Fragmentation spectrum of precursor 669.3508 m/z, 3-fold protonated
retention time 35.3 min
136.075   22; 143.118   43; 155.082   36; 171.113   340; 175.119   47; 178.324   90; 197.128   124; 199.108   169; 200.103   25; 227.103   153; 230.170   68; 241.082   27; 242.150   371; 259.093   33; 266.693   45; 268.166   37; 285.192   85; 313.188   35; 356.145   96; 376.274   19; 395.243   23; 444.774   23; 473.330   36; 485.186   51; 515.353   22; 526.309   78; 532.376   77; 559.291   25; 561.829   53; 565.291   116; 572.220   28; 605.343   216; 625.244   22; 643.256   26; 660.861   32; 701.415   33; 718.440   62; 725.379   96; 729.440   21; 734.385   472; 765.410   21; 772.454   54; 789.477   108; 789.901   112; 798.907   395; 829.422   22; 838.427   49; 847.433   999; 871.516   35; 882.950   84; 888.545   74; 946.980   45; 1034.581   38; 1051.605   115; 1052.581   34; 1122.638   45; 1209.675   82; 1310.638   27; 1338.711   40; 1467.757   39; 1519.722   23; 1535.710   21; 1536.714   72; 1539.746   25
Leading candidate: LGAAPEEESAYVAGEK[+229.1629]R (confident, 99%)
Molecular formula: C84[13C]4H141N22[15N]O30
Error: -0.7 ppm
Cleavages seen: 15 of 16
From protein: NSFL1 cofactor p47 (NSFL1C, Q9UNZ2)
Location: 157-173
Observed mass: 2005.031 Da
Residues whose order the peaks leave open: G14-E15
Peak annotations:
136.075 Y immonium
143.118 a2
171.113 b2
175.119 y1
199.108 int. PE-CO
200.103 int. GAA
227.103 int. PE
230.170 whole tag
241.082 int. EE-H2O
242.150 b3
259.093 int. EE
266.693 y2^2
285.192 a4
313.188 b4
356.145 int. PEE
395.243 y5^2
444.774 y6^2
485.186 int. PEEE
515.353 y2-NH3
526.309 y7^2
532.376 y2
561.829 y8^2
572.220 int. PEEES
605.343 y9^2
643.256 int. PEEESA
660.861 y10-H2O^2
701.415 y4-NH3
718.440 y4
725.379 y11-H2O^2
734.385 y11^2
772.454 y5-NH3
789.477 y5
789.901 y12-H2O^2
798.907 y12^2
838.427 y13-H2O^2
847.433 y13^2
871.516 y6-NH3
882.950 y14^2
888.545 y6
946.980 y16^2
1034.581 y7-NH3
1051.605 y7
1122.638 y8
1209.675 y9
1338.711 y10
1467.757 y11

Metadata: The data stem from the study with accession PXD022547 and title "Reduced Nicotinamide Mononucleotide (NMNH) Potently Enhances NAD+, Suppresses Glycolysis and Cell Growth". Sample origin: Homo sapiens. Digestion: trypsin. Which instrument and fragmentation? Orbitrap Fusion Lumos and HCD.